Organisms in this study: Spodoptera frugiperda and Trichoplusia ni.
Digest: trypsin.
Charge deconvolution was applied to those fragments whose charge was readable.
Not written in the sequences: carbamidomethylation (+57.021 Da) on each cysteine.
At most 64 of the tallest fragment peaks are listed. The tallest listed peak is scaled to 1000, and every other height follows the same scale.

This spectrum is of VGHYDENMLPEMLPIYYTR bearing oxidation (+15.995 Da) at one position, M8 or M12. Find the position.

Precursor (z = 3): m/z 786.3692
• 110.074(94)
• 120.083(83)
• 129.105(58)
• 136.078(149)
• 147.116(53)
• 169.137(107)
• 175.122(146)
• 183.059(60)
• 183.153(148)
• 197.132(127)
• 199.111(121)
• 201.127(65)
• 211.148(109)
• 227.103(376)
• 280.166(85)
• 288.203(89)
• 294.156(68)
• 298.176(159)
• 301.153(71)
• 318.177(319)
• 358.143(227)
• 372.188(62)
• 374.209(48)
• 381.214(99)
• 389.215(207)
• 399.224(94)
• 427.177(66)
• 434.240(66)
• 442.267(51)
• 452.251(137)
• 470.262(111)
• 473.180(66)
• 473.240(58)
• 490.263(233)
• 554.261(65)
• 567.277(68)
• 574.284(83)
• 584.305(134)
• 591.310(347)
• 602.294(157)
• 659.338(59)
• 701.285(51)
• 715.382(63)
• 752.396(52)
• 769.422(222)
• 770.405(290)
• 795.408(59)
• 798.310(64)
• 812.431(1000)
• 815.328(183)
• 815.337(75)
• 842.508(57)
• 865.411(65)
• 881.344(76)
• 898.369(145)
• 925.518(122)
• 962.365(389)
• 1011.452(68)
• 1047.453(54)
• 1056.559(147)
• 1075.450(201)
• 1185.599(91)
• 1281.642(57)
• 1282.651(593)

The modification is assigned to M8: VGHYDENM(ox)LPEMLPIYYTR. b8+ at 962.365, b9+ at 1075.450 and y10+ at 1282.651 can be explained by M8 but not by M12.

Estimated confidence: very strong, 99%
Fragment assignments: 175.122: y1+ +R, 602.294: y4+ +YYT, 715.382: y5+ +I, 812.431: y6+ +P, 925.518: y7+ +L, 1056.559: y8+ +M, 1185.599: y9+ +E, 1282.651: y10+ +P, 294.156: b3+ +VGH, 701.285: b6+ +YDE, 815.328: b7+ +N, 962.365: b8+ +M(ox), 1075.450: b9+ +L, 795.408: y6-NH3+, 584.305: y9-H2O++, 798.310: b7-NH3+, 898.369: b8-CH4SO+, 473.180: b8-NH3++, 1011.452: b9-CH4SO+, 1047.453: a9+, 227.103: int(PE), 358.143: int(PEM), 374.209: int(PIY), 110.074: Imm-H, 136.078: Imm-Y